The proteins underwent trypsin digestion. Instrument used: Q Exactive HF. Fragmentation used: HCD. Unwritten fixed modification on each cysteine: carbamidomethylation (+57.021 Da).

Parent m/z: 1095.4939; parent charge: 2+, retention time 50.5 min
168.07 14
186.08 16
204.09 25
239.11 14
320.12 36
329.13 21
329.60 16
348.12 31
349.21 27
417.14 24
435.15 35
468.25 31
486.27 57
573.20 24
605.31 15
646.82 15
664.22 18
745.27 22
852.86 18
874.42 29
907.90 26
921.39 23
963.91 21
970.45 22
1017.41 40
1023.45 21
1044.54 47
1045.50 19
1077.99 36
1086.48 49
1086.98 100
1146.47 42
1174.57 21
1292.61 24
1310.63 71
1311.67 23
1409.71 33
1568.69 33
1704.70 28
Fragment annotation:
349.21,y3
486.27,y4
874.42,y7
1044.54,y9
1310.63,y11
1409.71,y12
348.12,b3
435.15,b4
1017.41,b9
1146.47,b10
1704.70,b15
852.86,b15^2+
921.39,b16^2+
468.25,y4-18
605.31,y5-18
1292.61,y11-18
646.82,y11-18^2+
417.14,b4-18
320.12,a3
1086.48,parent-18^2+
1086.98,parent-17^2+
239.11,internal HT
Possible identities:
1. N[-17.0265]SYSCSVVHEGLHNHHTTK (0.70)
Observed mass: 2188.973 Da